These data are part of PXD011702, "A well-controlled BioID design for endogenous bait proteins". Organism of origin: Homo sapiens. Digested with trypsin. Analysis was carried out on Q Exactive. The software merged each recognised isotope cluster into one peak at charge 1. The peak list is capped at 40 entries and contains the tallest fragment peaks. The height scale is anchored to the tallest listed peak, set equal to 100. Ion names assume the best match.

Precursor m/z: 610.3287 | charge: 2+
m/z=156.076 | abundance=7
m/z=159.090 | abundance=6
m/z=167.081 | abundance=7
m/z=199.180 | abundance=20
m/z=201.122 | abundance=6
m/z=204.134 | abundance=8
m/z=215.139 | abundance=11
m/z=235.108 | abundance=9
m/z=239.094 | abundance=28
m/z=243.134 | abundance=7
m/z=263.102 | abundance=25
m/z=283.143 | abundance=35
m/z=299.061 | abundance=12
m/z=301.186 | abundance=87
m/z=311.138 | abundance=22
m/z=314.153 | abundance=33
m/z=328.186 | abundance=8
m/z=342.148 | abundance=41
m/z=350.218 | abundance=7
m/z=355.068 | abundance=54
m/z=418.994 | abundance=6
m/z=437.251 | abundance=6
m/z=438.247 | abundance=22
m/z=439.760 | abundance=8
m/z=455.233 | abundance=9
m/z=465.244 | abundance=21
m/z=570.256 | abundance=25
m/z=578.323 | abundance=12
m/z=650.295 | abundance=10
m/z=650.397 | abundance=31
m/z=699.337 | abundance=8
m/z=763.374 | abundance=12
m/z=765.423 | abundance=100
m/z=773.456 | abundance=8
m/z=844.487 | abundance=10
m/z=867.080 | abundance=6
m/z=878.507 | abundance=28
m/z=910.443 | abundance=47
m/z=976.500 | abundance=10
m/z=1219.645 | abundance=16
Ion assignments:
y2	204.134
y3	301.186
y4	438.247
y6	650.397
y7	765.423
y8	878.507
y8^2+	439.760
b3	342.148
b4	455.233
b5	570.256
a3	314.153
prec	1219.645
int VID	328.186
int VLH	350.218
int DVLH	465.244
Candidate: (-17.03)-QMVIDVLHPGK
Reliability: secure
Mods: cyclisation to pyroglutamate on the N-terminus
Calculated mass: 1218.6431 Da
Precursor mass error: -0.2 ppm
Share of listed intensity explained: 54%
Bonds covered: 6 of 10
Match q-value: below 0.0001
Observed mass: 1218.643 Da
Residues whose order the peaks leave open: Q1-V3, V6-L7, G10-K11